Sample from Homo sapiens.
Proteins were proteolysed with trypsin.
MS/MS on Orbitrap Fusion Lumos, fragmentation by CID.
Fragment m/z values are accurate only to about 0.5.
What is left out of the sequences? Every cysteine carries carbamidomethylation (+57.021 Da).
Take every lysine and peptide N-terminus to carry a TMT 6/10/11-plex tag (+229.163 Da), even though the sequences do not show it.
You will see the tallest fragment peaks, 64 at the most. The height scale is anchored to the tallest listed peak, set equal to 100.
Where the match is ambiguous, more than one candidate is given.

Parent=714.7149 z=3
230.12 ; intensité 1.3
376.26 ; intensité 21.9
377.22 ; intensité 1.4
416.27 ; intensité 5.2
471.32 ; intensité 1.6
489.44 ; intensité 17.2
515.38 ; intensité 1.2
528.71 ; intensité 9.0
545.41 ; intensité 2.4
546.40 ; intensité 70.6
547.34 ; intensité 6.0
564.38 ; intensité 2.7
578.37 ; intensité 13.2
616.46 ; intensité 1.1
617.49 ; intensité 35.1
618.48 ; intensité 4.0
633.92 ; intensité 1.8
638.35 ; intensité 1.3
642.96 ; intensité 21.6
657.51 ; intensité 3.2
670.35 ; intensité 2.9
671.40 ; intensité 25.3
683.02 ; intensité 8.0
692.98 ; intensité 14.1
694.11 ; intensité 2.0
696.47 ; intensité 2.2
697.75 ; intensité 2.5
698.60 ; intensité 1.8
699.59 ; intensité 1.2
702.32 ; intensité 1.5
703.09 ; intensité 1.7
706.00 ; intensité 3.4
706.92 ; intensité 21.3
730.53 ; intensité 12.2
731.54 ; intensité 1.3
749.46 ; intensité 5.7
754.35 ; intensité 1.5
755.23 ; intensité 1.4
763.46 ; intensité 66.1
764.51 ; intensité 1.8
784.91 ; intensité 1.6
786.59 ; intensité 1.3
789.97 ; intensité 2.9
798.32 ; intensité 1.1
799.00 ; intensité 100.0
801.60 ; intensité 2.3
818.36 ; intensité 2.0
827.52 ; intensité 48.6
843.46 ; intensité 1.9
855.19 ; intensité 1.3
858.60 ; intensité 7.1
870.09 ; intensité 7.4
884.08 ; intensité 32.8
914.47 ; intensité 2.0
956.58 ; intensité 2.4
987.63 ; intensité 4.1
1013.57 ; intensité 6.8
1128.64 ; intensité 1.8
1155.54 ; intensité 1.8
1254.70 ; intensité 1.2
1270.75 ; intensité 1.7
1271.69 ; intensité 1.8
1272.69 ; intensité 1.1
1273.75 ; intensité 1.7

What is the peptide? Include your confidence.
{"CVGHEEDVEGALAGLK": 0.99}

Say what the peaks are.
y1 = 376.26, y1 M+1 = 377.22, y2 = 489.44, b7++ = 528.71, y3 = 546.40, y3 M+1 = 547.34, b8++ = 578.37, y4 = 617.49, y4 M+1 = 618.48, b9++ = 642.96, b10++ = 671.40, b11-H2O++ = 697.75, b11++ = 706.92, y5 = 730.53, y5 M+1 = 731.54, b12++ = 763.46, y13++ or b13++ = 799.00, y6 = 801.60, y14++ or b14++ = 827.52, y7 = 858.60, b15++ = 884.08, y8 = 987.63, b8 = 1155.54

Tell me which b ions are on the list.
b7, b8, b9, b10, b11, b12 and b15.

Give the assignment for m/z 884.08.
The identity of the m/z 884.08 peak is b15++: the first 15 residues (CVGHEEDVEGALAGL), charge 2+.

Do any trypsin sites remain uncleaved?
None were missed.

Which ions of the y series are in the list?
y1, y2, y3, y4, y5, y6, y7 and y8.